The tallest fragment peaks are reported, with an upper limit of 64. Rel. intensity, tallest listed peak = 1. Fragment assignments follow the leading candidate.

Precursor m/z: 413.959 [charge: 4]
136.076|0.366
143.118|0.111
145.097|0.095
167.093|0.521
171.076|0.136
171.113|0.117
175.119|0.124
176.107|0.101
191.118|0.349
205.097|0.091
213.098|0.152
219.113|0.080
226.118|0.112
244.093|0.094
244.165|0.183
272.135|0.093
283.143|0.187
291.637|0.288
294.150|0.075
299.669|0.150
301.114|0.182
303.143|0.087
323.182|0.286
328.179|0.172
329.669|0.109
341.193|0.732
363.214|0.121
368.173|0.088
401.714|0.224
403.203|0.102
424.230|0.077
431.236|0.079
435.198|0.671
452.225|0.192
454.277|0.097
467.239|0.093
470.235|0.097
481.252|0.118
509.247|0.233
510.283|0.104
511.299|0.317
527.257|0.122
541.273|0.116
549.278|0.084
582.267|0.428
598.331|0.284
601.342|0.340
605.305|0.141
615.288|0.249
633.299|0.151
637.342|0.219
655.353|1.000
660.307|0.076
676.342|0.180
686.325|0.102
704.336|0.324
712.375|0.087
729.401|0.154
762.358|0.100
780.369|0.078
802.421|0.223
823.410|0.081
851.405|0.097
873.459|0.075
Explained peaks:
  136.076 immonium Y
  143.118 int. GI-CO
  171.113 int. GI
  191.118 int. AF-CO
  205.097 int. FG
  219.113 int. AF
  272.135 int. RD
  283.143 a2+
  291.637 b4++
  299.669 y5++
  323.182 y2-H2O+
  328.179 y6++
  341.193 y2+
  401.714 y7++
  435.198 int. YRD
  452.225 int. SGIH(+57.02)
  454.277 y3+
  467.239 b3+
  470.235 int. RDPT
  511.299 y4+
  582.267 b4+
  598.331 y5+
  637.342 y6-H2O+
  655.353 y6+
  762.358 b6-H2O+
  780.369 b6+
  802.421 y7+
  823.410 a7+
  851.405 b7+
  873.459 y8+
Leading candidate: FYRDPTAFGSGIH(+57.02)K 0.75

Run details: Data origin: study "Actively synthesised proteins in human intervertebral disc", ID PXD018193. Origin (species): Homo sapiens. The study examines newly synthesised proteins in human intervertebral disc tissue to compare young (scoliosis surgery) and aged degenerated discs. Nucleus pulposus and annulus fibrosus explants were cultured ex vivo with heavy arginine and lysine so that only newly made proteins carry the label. Experimental condition: material: annulus fibrosus; treatment: ex vivo explant culture with heavy arginine and lysine in hypoxia (1% oxygen); time: 7 days; medium: arginine- and lysine-free alpha-MEM with 10% dialysed FBS, Arg6 and Lys4. For digestion, trypsin was used. Measured on Orbitrap Fusion Lumos (HCD).